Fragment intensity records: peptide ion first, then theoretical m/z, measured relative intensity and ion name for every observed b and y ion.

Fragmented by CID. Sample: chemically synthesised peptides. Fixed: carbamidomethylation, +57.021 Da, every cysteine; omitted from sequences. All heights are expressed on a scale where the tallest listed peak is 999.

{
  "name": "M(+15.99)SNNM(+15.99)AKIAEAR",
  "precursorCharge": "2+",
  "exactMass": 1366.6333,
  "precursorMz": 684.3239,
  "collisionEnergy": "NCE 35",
  "msms": [[246.156,999,"y2"],[1122.492,865,"b10"],[559.320,714,"y5"],[446.236,652,"y4"],[758.452,272,"y7"],[922.412,254,"b8"],[567.290,223,"y10^2+"],[375.199,199,"y3"],[610.806,188,"y11^2+"],[993.449,165,"b9"],[1019.530,147,"y9"],[905.487,144,"y8"],[610.196,97,"b5"],[1133.573,97,"y10"],[1193.529,93,"b11"],[809.328,91,"b7"],[1220.605,67,"y11"],[510.269,65,"y9^2+"],[597.268,58,"b11^2+"],[463.161,57,"b4"],[235.075,32,"b2"],[349.118,22,"b3"]]
}

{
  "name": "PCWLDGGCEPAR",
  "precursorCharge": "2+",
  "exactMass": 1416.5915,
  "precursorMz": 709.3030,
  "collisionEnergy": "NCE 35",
  "msms": [[632.282,999,"y5"],[861.352,836,"y8"],[672.281,822,"b5"],[1160.515,804,"y10"],[746.325,782,"y7"],[444.170,530,"b3"],[343.209,435,"y3"],[974.436,401,"y9"],[258.091,380,"b2"],[557.254,346,"b4"],[1243.487,257,"b11"],[660.777,245,"y11^2+"],[689.304,239,"y6"],[1075.397,180,"b9"],[472.251,157,"y4"],[946.355,151,"b8"],[786.324,130,"b7"],[1320.546,94,"y11"],[1172.450,91,"b10"],[345.155,79,"y6^2+"],[431.180,64,"y8^2+"],[246.156,61,"y2"],[729.302,48,"b6"]]
}

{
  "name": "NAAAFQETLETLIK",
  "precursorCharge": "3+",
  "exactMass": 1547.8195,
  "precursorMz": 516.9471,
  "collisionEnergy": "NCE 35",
  "msms": [[603.289,999,"b6"],[603.371,999,"y5"],[473.776,537,"y8^2+"],[186.087,278,"b2"],[716.455,269,"y6"],[817.503,257,"y7"],[474.329,222,"y4"],[732.331,213,"b7"],[833.379,195,"b8"],[257.124,190,"b3"],[409.255,179,"y7^2+"],[646.858,177,"y11^2+"],[260.197,176,"y2"],[328.162,167,"b4"],[302.189,163,"y5^2+"],[946.463,160,"b9"],[946.546,160,"y8"],[475.230,159,"b5"],[611.340,130,"y10^2+"],[717.896,112,"y13^2+"],[358.731,96,"y6^2+"],[373.281,77,"y3"],[537.806,45,"y9^2+"],[187.144,43,"y3^2+"],[147.113,32,"y1"],[1075.505,20,"b10"],[1176.553,7,"b11"],[1074.604,6,"y9"]]
}

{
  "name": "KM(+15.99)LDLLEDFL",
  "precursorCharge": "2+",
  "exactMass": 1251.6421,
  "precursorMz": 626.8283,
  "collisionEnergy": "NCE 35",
  "msms": [[561.281,999,"b9^2+"],[974.486,462,"b8"],[859.459,318,"b7"],[730.417,317,"b6"],[617.333,220,"b5"],[487.747,178,"b8^2+"],[523.240,156,"y4"],[1121.555,134,"b9"],[279.170,123,"y2"],[504.249,89,"b4"],[394.197,73,"y3"],[636.324,41,"y5"],[749.408,35,"y6"],[389.222,31,"b3"],[864.435,23,"y7"],[430.233,14,"b7^2+"],[977.519,10,"y8"],[276.138,8,"b2"],[1124.554,7,"y9"],[365.712,4,"b6^2+"]]
}

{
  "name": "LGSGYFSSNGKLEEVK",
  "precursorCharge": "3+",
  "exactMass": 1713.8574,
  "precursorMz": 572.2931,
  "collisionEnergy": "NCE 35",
  "msms": [[772.883,999,"y14^2+"],[801.394,736,"y15^2+"],[619.325,544,"y11^2+"],[729.367,252,"y13^2+"],[700.856,215,"y12^2+"],[802.467,162,"y7"],[246.181,129,"y2"],[735.349,113,"b14^2+"],[545.791,79,"y10^2+"],[478.230,74,"b5"],[502.275,45,"y9^2+"],[745.445,29,"y6"],[171.113,28,"b2"],[315.166,25,"b4"],[617.350,21,"y5"],[784.883,21,"b15^2+"],[549.764,20,"b11^2+"],[258.145,19,"b3"],[712.330,18,"b7"],[504.266,15,"y4"],[606.306,10,"b12^2+"],[375.224,9,"y3"],[625.298,8,"b6"],[799.362,7,"b8"],[916.510,6,"y8"],[970.427,5,"b10"],[373.226,5,"y6^2+"],[913.405,4,"b9"],[670.828,3,"b13^2+"],[309.179,3,"y5^2+"],[1090.574,2,"y10"],[1211.605,2,"b12"],[1003.542,1,"y9"],[1457.727,1,"y13"],[188.116,1,"y3^2+"],[1098.521,1,"b11"]]
}

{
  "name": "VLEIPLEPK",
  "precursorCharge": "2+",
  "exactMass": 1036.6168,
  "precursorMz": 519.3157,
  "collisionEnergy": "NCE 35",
  "msms": [[825.472,999,"y7"],[583.345,665,"y5"],[213.160,323,"b2"],[696.429,296,"y6"],[455.286,271,"b4"],[342.202,235,"b3"],[794.466,79,"b7"],[244.166,62,"y2"],[469.781,62,"y8^2+"],[938.556,29,"y8"],[292.176,22,"y5^2+"],[373.208,21,"y3"],[413.239,19,"y7^2+"],[665.423,18,"b6"],[486.292,8,"y4"],[552.339,6,"b5"],[891.519,2,"b8"],[348.718,1,"y6^2+"],[147.113,1,"y1"]]
}

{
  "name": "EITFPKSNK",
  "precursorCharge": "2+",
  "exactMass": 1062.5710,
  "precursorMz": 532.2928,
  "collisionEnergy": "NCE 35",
  "msms": [[573.336,999,"y5"],[821.452,857,"y7"],[411.229,573,"y7^2+"],[720.404,335,"y6"],[467.771,229,"y8^2+"],[917.473,176,"b8"],[243.134,171,"b2"],[803.430,107,"b7"],[476.283,101,"y4"],[348.188,89,"y3"],[360.706,81,"y6^2+"],[344.182,79,"b3"],[459.240,75,"b8^2+"],[402.219,71,"b7^2+"],[491.250,58,"b4"],[261.156,38,"y2"],[934.536,38,"y8"],[287.171,35,"y5^2+"],[716.398,29,"b6"],[588.303,24,"b5"]]
}

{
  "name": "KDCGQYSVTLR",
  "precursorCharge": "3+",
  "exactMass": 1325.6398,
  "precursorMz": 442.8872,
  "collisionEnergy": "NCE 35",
  "msms": [[389.251,999,"y3"],[420.171,761,"b7^2+"],[488.319,580,"y4"],[461.181,448,"b4"],[575.351,407,"y5"],[376.655,391,"b6^2+"],[469.705,382,"b8^2+"],[288.179,373,"y5^2+"],[288.203,373,"y2"],[589.240,353,"b5"],[433.740,345,"y7^2+"],[369.711,328,"y6^2+"],[599.780,300,"y10^2+"],[520.229,220,"b9^2+"],[576.771,161,"b10^2+"],[295.124,155,"b5^2+"],[738.414,144,"y6"],[752.303,136,"b6"],[244.129,126,"b2"],[244.663,126,"y4^2+"],[542.266,103,"y9^2+"],[175.119,73,"y1"],[839.335,70,"b7"],[404.160,57,"b3"],[462.251,42,"y8^2+"],[195.129,30,"y3^2+"],[231.094,13,"b4^2+"],[938.404,9,"b8"],[202.584,9,"b3^2+"],[923.495,1,"y8"],[866.473,1,"y7"]]
}

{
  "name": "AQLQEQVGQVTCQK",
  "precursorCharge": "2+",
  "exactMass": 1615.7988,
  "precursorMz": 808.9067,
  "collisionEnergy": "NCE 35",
  "msms": [[820.398,999,"y7"],[536.250,654,"y4"],[1081.564,494,"b10"],[709.359,479,"y12^2+"],[797.415,424,"b7"],[919.467,347,"y8"],[1176.568,320,"y10"],[635.318,303,"y5"],[1047.525,292,"y9"],[435.202,243,"y3"],[1182.611,222,"b11"],[763.377,187,"y6"],[982.495,176,"b9"],[1304.626,126,"y11"],[698.347,121,"b6"],[570.288,99,"b5"],[1417.710,92,"y12"],[652.817,71,"y11^2+"],[1470.701,64,"b13"],[854.437,63,"b8"],[1342.642,57,"b12"],[441.246,52,"b4"],[313.187,42,"b3"],[275.171,30,"y2"],[773.388,24,"y13^2+"],[524.266,9,"y9^2+"],[588.788,5,"y10^2+"],[460.237,1,"y8^2+"]]
}

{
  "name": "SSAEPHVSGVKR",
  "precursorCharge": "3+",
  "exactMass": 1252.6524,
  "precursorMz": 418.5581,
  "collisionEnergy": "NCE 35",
  "msms": [[540.278,999,"b11^2+"],[540.301,999,"y10^2+"],[440.262,492,"y8^2+"],[391.735,254,"y7^2+"],[175.071,179,"b2"],[175.119,179,"y1"],[583.817,136,"y11^2+"],[504.783,134,"y9^2+"],[375.151,126,"b4"],[402.282,109,"y3"],[546.336,54,"y5"],[303.214,30,"y2"],[354.669,25,"b7^2+"],[246.108,22,"b3"],[323.206,20,"y6^2+"],[476.230,18,"b10^2+"],[459.304,15,"y4"],[645.404,13,"y6"],[472.204,11,"b5"],[305.135,11,"b6^2+"],[273.672,11,"y5^2+"],[230.156,7,"y4^2+"],[879.516,4,"y8"],[708.331,3,"b7"],[951.453,3,"b10"],[782.463,2,"y7"],[852.385,1,"b9"]]
}

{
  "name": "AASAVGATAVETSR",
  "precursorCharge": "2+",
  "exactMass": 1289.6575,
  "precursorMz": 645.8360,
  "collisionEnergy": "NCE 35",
  "msms": [[891.453,999,"y9"],[591.310,383,"y5"],[763.394,346,"y7"],[400.219,317,"b5"],[492.241,299,"y4"],[662.347,284,"y6"],[834.432,203,"y8"],[799.431,199,"b10"],[990.521,178,"y10"],[629.325,175,"b8"],[528.278,159,"b7"],[700.362,157,"b9"],[363.199,143,"y3"],[574.799,128,"y12^2+"],[928.473,114,"b11"],[382.201,93,"y7^2+"],[301.151,80,"b4"],[1029.521,76,"b12"],[262.151,56,"y2"],[457.241,56,"b6"],[531.283,48,"y11^2+"],[1116.553,24,"b13"],[495.764,23,"y10^2+"],[610.318,22,"y13^2+"],[1061.559,21,"y11"],[230.114,19,"b3"],[1148.591,11,"y12"],[446.230,5,"y9^2+"]]
}